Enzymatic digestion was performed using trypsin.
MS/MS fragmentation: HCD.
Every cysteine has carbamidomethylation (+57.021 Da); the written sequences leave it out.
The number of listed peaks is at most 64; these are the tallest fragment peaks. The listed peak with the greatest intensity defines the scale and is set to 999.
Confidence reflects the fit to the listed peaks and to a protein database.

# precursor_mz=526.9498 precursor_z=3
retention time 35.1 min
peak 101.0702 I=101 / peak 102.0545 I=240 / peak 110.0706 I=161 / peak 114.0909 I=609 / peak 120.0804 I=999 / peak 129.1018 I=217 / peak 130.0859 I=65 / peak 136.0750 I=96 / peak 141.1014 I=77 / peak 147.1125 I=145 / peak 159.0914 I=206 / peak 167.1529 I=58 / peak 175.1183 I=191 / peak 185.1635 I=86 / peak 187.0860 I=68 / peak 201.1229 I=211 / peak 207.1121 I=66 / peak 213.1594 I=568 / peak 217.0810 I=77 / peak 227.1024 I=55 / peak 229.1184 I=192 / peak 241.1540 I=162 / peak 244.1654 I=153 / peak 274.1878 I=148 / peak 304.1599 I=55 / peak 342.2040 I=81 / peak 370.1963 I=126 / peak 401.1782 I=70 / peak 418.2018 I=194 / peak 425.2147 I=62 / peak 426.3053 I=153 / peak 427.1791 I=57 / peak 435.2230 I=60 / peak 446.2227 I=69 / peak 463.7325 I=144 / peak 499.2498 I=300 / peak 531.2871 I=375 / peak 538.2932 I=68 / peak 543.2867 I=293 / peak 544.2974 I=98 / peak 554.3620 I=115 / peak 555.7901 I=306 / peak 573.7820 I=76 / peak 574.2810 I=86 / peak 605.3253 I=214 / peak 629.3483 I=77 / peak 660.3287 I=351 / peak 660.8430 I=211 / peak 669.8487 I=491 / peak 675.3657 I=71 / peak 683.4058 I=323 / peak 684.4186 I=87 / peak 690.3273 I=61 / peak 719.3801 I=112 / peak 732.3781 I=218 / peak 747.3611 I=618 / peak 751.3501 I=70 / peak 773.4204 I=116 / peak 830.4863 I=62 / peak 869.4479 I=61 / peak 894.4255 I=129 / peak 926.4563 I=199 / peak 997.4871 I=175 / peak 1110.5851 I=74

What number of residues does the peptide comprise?
14 residues long.

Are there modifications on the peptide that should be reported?
Yes; acetylation on the N-terminus.

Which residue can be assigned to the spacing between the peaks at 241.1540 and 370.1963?
The step is 129.0423; glutamate (E) has residue mass 129.0426 and matches it.

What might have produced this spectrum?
{"(ac)-VVEVLAGHGHLYSR": "99%"}

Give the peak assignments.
[(102.0545, "imm E"), (110.0706, "imm H"), (114.0909, "a1"), (136.0750, "imm Y"), (175.1183, "y1"), (201.1229, "internal-VE-CO"), (213.1594, "a2"), (229.1184, "internal-VE"), (241.1540, "b2"), (342.2040, "a3"), (370.1963, "b3"), (425.2147, "y3"), (435.2230, "y7²⁺"), (463.7325, "y8²⁺"), (499.2498, "y9²⁺"), (538.2932, "y4"), (555.7901, "y10²⁺"), (605.3253, "y11²⁺"), (660.8430, "y12-H2O²⁺"), (669.8487, "y12²⁺"), (719.3801, "y13²⁺"), (732.3781, "y6"), (926.4563, "y8"), (997.4871, "y9"), (1110.5851, "y10")]

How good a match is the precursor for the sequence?
Expected m/z 526.9511; deviation -2.4 ppm.

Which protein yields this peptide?
Fatty acid synthase (FASN, P49327), residues 1242 to 1255.

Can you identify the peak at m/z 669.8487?
m/z 669.8487: y12²⁺, the last 12 residues (EVLAGHGHLYSR), charge 2+.